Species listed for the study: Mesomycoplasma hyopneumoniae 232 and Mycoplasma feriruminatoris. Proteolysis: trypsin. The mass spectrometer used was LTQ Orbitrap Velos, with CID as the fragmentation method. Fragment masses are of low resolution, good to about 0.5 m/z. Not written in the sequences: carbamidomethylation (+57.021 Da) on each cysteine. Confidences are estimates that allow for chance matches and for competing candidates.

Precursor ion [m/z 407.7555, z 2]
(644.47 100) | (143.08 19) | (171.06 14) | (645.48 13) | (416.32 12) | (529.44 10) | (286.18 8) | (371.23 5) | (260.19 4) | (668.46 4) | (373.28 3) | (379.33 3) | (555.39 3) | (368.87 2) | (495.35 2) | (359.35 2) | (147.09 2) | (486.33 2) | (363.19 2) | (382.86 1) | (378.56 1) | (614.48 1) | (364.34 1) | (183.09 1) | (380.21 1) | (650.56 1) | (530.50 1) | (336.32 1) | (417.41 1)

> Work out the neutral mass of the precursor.
813.496 Da, where the mass equals 2 times (m/z − 1.00728).

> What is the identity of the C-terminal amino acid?
Lysine (K).

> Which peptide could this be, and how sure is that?
GIDLGVLK
ID confidence: 99%

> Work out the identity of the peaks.
143.08 a2; 171.06 b2; 260.19 y2; 286.18 b3; 359.35 y3; 371.23 a4; 379.33 y7++; 416.32 y4; 417.41 y4 M+1; 529.44 y5; 530.50 y5 M+1; 555.39 b6; 644.47 y6; 645.48 y6 M+1; 668.46 b7